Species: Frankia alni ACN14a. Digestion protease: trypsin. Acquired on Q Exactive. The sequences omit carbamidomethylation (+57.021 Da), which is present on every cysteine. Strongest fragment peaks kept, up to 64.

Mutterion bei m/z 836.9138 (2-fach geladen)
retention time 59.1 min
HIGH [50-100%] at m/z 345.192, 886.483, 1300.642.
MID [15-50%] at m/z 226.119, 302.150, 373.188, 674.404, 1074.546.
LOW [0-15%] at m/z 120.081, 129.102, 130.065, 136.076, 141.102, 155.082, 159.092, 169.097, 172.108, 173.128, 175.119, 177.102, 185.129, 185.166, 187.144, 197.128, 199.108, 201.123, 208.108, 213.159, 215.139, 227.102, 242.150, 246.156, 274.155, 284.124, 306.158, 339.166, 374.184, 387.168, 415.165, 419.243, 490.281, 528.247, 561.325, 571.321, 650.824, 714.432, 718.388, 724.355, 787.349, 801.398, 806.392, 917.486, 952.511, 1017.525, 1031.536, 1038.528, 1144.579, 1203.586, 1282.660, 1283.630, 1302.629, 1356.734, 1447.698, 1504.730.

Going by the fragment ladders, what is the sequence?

At charge 2+, a precursor m/z of 836.9138 gives a neutral mass of 1671.813 Da.

y ladder as read from the C-terminus, with water plus a proton (19.018) as the base:
y1 175.119: +156.101 = R
y2 306.158: +131.039 = M
y3 419.243: +113.085 = L/I
y4 490.281: +71.038 = A
y6 674.404: +184.123 = maybe A + L/I; order not shown
y8 886.483: +212.079 = maybe D + P; order not shown
y9 1017.525: +131.042 = M
y10 1074.546: +57.021 = G
y11 1203.586: +129.040 = E
y12 1300.642: +97.056 = P
y13 1447.698: +147.056 = F
y14 1504.730: +57.032 = G
From the end of the y ladder to the whole peptide (MH+): 168.09 = maybe A + P; order not shown

The b-ion series, read from the N-terminus, with a start of 1.007 (one proton):
b2 169.097: +168.090 = maybe A + P; order not shown
b3 226.119: +57.022 = G
b4 373.188: +147.069 = F
b(n) 787.349: +414.161 = a stretch that the mass alone does not identify

So far the sequence reads [168.090]GFPEGM[212.079][184.123]ALMR, with masses in place of the unread parts. Any L could be I.

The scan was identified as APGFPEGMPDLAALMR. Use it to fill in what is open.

The gap of 168.090 is AP, calculated 168.090.
The gap of 212.079 is PD, calculated 212.080.
The gap of 184.123 is LA, calculated 184.121.
Whole peptide: calculated 1671.811 Da, measured 1671.813.

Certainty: 0.99
Assigned peaks: 1300.64: y12, 345.19: a4, 886.48: y8, 226.12: b3, 1074.55: y10, 674.40: y6, 302.15: PGF internal, 373.19: b4, 155.08: PG internal, 650.82: y12++, 169.10: b2, 141.10: a2, 175.12: y1, 284.12: PEG internal, 227.10: PE internal, 120.08: immonium F, 1203.59: y11, 1504.73: y14, 415.17: PEGM internal, 1017.53: y9, 801.40: y15++, 199.11: PE-CO internal, 724.36: y13++, 208.11: b3-H2O, 490.28: y4, 1447.70: y13, 185.13: LA internal, 787.35: b8, 528.25: PGFPE internal, 306.16: y2, 419.24: y3